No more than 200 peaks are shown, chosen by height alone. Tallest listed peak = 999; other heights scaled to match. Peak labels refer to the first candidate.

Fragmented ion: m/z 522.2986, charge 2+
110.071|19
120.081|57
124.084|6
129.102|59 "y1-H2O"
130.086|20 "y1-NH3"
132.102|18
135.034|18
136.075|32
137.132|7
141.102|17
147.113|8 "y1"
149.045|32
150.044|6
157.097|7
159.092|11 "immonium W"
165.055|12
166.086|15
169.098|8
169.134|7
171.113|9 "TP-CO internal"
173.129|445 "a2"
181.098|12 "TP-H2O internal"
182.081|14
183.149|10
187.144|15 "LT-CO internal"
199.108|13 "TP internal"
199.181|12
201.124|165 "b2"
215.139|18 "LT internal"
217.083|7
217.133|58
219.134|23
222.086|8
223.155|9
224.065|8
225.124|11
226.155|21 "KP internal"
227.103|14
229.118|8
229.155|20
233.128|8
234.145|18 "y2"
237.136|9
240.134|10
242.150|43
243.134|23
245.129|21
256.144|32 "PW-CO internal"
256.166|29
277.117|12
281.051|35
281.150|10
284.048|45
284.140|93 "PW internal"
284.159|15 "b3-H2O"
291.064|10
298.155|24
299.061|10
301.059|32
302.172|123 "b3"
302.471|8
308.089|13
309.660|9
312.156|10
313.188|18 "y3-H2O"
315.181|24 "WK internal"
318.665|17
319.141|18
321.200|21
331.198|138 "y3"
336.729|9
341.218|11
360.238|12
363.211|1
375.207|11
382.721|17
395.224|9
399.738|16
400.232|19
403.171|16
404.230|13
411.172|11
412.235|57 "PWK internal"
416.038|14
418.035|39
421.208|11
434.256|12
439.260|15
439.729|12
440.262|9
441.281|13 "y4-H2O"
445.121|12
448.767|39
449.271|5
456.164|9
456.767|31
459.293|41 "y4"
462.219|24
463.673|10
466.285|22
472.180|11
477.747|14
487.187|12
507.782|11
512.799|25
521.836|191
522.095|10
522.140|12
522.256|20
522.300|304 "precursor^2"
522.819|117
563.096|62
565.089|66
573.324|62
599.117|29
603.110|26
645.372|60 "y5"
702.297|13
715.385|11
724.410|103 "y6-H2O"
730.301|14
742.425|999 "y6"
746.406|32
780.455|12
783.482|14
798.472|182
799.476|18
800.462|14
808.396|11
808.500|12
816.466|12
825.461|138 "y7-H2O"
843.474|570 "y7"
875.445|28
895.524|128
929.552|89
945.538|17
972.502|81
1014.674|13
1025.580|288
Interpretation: SLTPWKPSK
Estimated probability: 0.99
Calculated monoisotopic mass: 1042.5811 Da | Precursor error: +1.5 ppm | Matched intensity: 55% | Backbone bonds with an ion: 7 of 8 | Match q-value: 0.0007 | Source protein: Protein EVI2B (EVI2B, P34910) | Protein's organism: Homo sapiens | Residues whose order the peaks leave open: S1-L2

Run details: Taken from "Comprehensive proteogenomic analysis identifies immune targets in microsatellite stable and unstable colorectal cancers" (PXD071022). The biological material was derived from Homo sapiens. Experimental condition: material: primary tumor tissue (colon); clinical group: colorectal adenocarcinoma; extract: HLA class I peptides (W6/32 immunoprecipitation). The workflow contained no protease digestion step. The peptides were measured on Orbitrap Ascend.